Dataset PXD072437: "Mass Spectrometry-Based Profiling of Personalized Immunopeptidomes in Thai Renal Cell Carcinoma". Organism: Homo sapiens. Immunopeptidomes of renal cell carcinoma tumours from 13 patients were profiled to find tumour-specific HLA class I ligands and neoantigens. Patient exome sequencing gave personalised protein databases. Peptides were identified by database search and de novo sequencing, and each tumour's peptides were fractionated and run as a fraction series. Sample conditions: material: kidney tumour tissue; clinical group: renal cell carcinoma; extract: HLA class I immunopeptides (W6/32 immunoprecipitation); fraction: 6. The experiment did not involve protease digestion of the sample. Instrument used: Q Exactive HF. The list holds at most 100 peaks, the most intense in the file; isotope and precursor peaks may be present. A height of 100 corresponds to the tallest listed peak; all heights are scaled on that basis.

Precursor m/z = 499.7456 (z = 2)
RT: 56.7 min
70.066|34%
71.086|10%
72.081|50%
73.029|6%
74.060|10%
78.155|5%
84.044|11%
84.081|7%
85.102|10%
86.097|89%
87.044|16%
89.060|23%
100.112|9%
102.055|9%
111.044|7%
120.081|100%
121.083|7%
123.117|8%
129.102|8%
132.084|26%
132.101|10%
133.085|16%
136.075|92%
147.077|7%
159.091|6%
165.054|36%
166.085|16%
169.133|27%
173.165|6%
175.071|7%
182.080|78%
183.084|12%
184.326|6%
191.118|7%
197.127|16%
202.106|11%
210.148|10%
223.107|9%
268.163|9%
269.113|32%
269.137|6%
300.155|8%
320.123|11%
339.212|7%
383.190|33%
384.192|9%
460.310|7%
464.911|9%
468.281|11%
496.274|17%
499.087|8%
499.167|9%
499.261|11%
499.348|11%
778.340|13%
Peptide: PVADIFSSY - 99%
Monoisotopic mass: 997.4757 Da
Share of listed intensity explained: 62%
Bonds covered: 6 of 8
Protein: Integrin alpha-IIb (ITGA2B, P08514)
Protein positions: 230-238
Species: Homo sapiens
Neutral mass: 997.477 Da
Stretches of unproven order: P1-V2, F6-S7
Fragment ions:
imm F: 120.081
imm Y: 136.075
imm L/I: 86.097
y1: 182.080
imm V: 72.081
imm P: 70.066
b4: 383.190
y2: 269.113
a2: 169.133
b5: 496.274
b2: 197.127
y1 iso1: 183.084
a5: 468.281
b4 iso1: 384.192
b3: 268.163
internal-ADI: 300.155
internal-SS: 175.071
internal-SS-CO: 147.077
imm F iso1: 121.083